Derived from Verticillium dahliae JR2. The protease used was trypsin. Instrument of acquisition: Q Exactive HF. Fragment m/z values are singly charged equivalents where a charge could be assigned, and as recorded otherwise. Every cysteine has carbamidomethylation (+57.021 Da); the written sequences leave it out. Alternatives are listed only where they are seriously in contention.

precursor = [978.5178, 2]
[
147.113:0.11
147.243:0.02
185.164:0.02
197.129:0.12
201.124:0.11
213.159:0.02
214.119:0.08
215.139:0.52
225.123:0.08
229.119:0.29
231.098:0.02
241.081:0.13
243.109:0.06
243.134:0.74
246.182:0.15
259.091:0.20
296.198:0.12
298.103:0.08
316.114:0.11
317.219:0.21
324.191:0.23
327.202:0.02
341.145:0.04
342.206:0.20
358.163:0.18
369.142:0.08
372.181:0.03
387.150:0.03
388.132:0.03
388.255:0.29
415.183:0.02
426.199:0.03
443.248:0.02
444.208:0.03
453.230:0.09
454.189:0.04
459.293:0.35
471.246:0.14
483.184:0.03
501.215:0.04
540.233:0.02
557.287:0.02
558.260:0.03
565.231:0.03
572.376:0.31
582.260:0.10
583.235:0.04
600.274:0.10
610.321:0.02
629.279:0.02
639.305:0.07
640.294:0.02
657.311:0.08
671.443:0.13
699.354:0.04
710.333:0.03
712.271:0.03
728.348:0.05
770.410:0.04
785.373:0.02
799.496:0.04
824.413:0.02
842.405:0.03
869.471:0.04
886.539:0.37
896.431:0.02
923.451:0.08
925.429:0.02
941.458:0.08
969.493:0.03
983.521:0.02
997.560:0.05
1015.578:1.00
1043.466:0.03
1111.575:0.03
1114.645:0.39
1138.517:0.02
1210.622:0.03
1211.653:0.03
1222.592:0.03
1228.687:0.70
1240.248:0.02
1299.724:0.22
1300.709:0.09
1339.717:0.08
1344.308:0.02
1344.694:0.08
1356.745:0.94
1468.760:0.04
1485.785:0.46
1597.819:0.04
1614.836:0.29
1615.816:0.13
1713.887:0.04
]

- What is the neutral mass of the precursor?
  A neutral mass of 1955.021 Da follows from (m/z − 1.00728) × 2.

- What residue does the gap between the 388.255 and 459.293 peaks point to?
  A gap of 71.038 fits alanine (A), residue mass 71.037.

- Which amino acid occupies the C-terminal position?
  The residue is lysine (K).

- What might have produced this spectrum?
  {"ELVEEGANVESQVLAAAVK": "firm, 99%"}

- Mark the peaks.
  y_1 +K = 147.113, y_2 +V = 246.182, y_3 +A = 317.219, y_4 +A = 388.255, y_5 +A = 459.293, y_6 +L = 572.376, y_7 +V = 671.443, y_8 +Q = 799.496, y_9 +S = 886.539, y_10 +E = 1015.578, y_11 +V = 1114.645, y_12 +N = 1228.687, y_13 +A = 1299.724, y_14 +G = 1356.745, y_15 +E = 1485.785, y_16 +E = 1614.836, y_17 +V = 1713.887, b_2 +EL = 243.134, b_3 +V = 342.206, b_4 +E = 471.246, b_6 +EG = 657.311, b_7 +A = 728.348, b_9 +NV = 941.458, y_10-18 = 997.560, y_12-17 = 1211.653, y_14-17 = 1339.717, y_15-17 = 1468.760, y_16-17 = 1597.819, b_2-18 = 225.123, b_3-18 = 324.191, b_4-18 = 453.230, b_6-18 = 639.305, b_7-18 = 710.333, b_9-18 = 923.451, a_2 = 215.139, a_4 = 443.248, int(LV-28) = 185.164, int(VE-28) = 201.124, int(LV) = 213.159, int(NV) = 214.119, int(VE) = 229.119, int(EE-28) = 231.098, int(EE-18) = 241.081, int(GAN) = 243.109, int(EE) = 259.091, int(EEG-18) = 298.103, int(EEG) = 316.114, int(LAAA) = 327.202, int(VEE) = 358.163, int(EEGA) = 387.150, int(VEEG) = 415.183, int(VESQ) = 444.208

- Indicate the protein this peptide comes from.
  ACT domain-containing protein (BJF96_g9901, A0A2J8DA83), residues 247 to 265.